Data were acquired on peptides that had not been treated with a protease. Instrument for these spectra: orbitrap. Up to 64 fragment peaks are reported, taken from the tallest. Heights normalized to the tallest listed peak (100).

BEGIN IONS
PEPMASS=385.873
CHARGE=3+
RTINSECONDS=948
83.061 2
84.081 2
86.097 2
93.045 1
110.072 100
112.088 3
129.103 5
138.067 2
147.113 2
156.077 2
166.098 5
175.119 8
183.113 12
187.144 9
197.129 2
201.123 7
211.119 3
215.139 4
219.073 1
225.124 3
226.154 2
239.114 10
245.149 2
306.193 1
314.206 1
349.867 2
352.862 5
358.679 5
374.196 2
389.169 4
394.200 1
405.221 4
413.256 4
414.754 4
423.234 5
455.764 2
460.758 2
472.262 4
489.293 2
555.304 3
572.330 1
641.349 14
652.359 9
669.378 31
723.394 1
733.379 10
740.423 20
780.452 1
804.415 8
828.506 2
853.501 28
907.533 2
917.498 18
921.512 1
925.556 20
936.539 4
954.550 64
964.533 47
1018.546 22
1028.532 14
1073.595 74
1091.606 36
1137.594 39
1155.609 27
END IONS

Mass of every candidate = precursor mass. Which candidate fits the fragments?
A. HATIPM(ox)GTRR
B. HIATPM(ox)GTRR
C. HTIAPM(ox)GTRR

The answer is C. Match counts for b and y ions: 6 for A, 6 for B and 9 for C.

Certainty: very strong, 99%
Ion assignments:
175.12,y1
489.29,y4
245.15,y4++
733.38,y6
804.42,y7
917.50,y8
1018.55,y9
239.11,b2
423.23,b4
472.26,y4-NH3
572.33,y5-CH4SO
669.38,y6-CH4SO
358.68,y6-NH3++
394.20,y7-NH3++
853.50,y8-CH4SO
954.55,y9-CH4SO
405.22,b4-H2O
211.12,a2
1155.61,precursor
86.10,immonium L/I
110.07,immonium H
112.09,immonium R-NH3